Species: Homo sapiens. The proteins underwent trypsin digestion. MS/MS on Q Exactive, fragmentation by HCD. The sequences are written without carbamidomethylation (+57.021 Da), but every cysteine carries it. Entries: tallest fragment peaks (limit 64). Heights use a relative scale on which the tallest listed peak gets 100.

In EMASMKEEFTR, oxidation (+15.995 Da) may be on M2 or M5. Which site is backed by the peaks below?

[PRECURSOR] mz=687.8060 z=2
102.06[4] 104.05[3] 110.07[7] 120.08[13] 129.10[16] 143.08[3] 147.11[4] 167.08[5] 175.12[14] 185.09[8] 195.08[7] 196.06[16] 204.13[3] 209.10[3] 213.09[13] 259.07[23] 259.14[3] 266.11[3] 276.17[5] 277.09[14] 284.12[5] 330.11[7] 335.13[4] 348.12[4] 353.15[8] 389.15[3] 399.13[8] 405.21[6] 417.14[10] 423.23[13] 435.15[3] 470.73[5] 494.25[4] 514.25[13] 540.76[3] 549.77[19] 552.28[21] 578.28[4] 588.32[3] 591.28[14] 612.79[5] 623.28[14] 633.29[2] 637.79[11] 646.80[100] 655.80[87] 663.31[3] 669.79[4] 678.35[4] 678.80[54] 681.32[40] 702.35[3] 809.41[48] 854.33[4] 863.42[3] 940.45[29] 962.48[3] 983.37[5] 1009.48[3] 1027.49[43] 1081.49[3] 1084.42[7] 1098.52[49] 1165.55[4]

Localization to M2 is in line with y7 at 940.45, y8 at 1027.49 and y9 at 1098.52; localization to M5 is not. The position is M2, as in EM[Oxidation]ASMKEEFTR.

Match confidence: 0.99
Fragment annotation: 102.06 is a1; 104.05 is imm M; 120.08 is imm F; 175.12 is y1; 213.09 is b2-CH4SO; 259.07 is b2-H2O; 259.14 is y2-NH3; 276.17 is y2; 277.09 is b2; 284.12 is b3-CH4SO; 330.11 is b3-H2O; 348.12 is b3; 405.21 is y6++; 417.14 is b4-H2O; 423.23 is y3; 435.15 is b4; 470.73 is y7++; 514.25 is y8++; 540.76 is y9-H2O++; 549.77 is y9++; 552.28 is y4; 591.28 is y10-CH4SO++; 623.28 is y10++; 655.80 is prec-CH4SO++; 663.31 is y5-H2O; 678.80 is prec-H2O++; 681.32 is y5; 809.41 is y6; 940.45 is y7; 1009.48 is y8-H2O; 1027.49 is y8; 1081.49 is y9-NH3; 1098.52 is y9